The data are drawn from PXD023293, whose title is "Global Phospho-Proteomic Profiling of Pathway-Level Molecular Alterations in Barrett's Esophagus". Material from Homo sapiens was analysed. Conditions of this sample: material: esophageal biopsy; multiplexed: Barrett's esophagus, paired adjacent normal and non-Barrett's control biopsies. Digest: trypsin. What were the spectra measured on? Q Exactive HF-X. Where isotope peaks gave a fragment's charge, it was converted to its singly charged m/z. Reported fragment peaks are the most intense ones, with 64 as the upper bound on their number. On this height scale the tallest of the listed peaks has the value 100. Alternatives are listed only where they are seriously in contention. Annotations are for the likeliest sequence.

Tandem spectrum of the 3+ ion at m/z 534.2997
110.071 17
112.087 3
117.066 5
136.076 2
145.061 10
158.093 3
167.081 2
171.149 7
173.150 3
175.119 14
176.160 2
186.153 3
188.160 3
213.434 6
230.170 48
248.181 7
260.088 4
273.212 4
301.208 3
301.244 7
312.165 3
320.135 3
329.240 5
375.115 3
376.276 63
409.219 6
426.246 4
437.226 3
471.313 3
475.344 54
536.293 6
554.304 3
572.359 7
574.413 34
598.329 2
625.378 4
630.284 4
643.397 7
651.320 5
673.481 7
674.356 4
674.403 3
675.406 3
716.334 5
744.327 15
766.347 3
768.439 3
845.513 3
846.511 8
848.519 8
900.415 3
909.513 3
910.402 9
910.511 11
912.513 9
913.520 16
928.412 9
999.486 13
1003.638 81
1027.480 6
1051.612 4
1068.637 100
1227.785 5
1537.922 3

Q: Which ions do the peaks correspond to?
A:
m/z 376.276: y1
m/z 475.344: y2
m/z 574.413: y3
m/z 673.481: y4
m/z 145.061: b2
m/z 260.088: b3
m/z 375.115: b4
m/z 630.284: b6
m/z 744.327: b7
m/z 928.412: b9
m/z 1027.480: b10
m/z 910.402: b9-H2O
m/z 117.066: a2
m/z 716.334: a7
m/z 900.415: a9
m/z 999.486: a10
m/z 112.087: imm. R-NH3
m/z 230.170: intact tag

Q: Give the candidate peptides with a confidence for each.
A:
  SGDDVRNPSVVVK(+229.16) (prob. 0.99)

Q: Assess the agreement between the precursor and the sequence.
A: m/z (calc) = 534.3001; error = -0.7 ppm.